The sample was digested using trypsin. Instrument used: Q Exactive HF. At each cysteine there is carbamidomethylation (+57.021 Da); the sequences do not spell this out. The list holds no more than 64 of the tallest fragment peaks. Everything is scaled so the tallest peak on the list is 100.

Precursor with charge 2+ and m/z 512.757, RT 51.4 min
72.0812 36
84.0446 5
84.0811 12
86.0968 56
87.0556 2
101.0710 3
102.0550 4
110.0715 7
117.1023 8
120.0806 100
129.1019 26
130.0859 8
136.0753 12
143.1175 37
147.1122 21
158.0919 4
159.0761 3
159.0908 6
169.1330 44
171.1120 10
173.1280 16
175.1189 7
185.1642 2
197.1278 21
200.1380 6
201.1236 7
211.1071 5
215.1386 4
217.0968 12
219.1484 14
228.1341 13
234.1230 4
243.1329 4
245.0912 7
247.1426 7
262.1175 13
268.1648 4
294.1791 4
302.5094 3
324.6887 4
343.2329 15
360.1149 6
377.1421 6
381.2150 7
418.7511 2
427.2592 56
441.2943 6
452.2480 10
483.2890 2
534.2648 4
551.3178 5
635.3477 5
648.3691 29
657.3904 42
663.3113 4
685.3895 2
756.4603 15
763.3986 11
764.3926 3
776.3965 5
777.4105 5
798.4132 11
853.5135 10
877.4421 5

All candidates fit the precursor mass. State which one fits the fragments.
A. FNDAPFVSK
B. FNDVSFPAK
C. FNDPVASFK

FNDPVASFK, listed as C.

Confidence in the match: 99%
Peak identities:
immonium F 120.0806
immonium V 72.0812
y6 648.3691
y1-18 129.1019
y1 147.1122
b2 262.1175
immonium K-17 84.0811
y7 763.3986
y4 452.2480
y1-17 130.0859
y3 381.2150
b2-17 245.0912
b3 377.1421
b3-17 360.1149
y8 877.4421
y5 551.3178
internal PVA 268.1648
a2 234.1230
y6(2+) 324.6887
y2 294.1791
immonium N 87.0556